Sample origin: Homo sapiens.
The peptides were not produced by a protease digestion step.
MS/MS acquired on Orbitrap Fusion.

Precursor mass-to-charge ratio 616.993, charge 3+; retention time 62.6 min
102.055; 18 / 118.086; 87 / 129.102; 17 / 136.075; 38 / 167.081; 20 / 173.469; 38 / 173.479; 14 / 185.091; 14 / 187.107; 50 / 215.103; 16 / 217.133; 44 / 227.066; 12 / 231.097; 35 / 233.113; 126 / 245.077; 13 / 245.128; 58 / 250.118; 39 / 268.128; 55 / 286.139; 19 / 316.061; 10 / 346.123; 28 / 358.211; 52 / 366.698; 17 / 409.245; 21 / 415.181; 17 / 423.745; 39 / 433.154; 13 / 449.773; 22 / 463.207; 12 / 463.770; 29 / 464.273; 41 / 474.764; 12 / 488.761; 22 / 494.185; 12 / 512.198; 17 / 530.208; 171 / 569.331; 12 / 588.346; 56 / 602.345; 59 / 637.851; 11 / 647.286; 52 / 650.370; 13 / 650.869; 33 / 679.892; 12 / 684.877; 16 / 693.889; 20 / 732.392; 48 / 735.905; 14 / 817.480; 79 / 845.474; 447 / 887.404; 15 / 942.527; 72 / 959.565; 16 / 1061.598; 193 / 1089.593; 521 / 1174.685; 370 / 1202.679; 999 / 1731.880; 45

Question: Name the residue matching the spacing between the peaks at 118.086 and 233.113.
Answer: Spacing 115.027 -> aspartate (D), residue mass 115.027.

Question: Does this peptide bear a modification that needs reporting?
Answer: None to report.

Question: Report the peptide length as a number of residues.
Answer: Length: 15 residues.

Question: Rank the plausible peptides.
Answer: RKFHYLPFLPSTEDV
Confidence: 0.99

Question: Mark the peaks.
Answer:
y1+ 118.086
y2+ 233.113
y6+ 647.286
b4+ 569.331
b5+ 732.392
b5++ 366.698
b6+ 845.474
b7+ 942.527
b8+ 1089.593
b9+ 1202.679
b10++ 650.370
b11++ 693.889
b14+ 1731.880
y2-H2O+ 215.103
b11-H2O++ 684.877
a6+ 817.480
a8+ 1061.598
a9+ 1174.685
int PS-H2O 167.081
int PS 185.091
int PF-CO 217.133
int ED-H2O 227.066
int TE 231.097
int ED 245.077
int PF 245.128
int PST-H2O 268.128
int PST 286.139
int TED 346.123
int LPF 358.211
int PSTE 415.181
int STED 433.154
int PSTED 530.208
immonium E 102.055
immonium Y 136.075